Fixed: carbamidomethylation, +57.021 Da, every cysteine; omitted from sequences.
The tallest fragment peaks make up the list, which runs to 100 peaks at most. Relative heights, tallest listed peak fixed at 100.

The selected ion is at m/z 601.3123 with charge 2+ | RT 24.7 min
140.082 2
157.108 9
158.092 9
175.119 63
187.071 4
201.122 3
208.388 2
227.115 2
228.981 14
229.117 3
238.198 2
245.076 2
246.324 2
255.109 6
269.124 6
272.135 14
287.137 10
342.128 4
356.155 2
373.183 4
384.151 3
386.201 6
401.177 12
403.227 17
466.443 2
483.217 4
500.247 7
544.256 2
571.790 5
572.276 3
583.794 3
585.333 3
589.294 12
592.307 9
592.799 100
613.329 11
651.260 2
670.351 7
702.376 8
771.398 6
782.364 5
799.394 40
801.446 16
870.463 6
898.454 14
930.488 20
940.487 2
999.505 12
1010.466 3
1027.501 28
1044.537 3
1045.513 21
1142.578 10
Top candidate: RDEVIGEVER [99%]
Elemental formula: C49H84N16O19; Precursor error: +0.2 ppm; Share of listed intensity explained: 87%; Cleavages seen: 9 of 9; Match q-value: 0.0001; Order not shown by the fragments: none
Identified fragments:
y1 175.119
y3 403.227
y5 589.294
y6 702.376
y7 801.446
y8 930.488
y9 1045.513
b2 272.135
b3 401.177
b4 500.247
b5 613.329
b6 670.351
b7 799.394
b8 898.454
b9 1027.501
y1-H2O 157.108
y1-NH3 158.092
y2-NH3 287.137
y3-NH3 386.201
b2-NH3 255.109
b3-NH3 384.151
b4-NH3 483.217
b7-NH3 782.364
a3 373.183
a5 585.333
a7 771.398
a8 870.463
a9 999.505
precursor-H2O++ 592.307
precursor-NH3++ 592.799
internal-GE 187.071
internal-EV-CO 201.122
internal-EV 229.117
internal-DE 245.076

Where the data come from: Experimental condition: organism: Metallosphaera javensis; material: whole cells; treatment: none (host monoculture). The enzyme used for digestion was trypsin. Fragmentation: HCD; instrument: Orbitrap Exploris 480.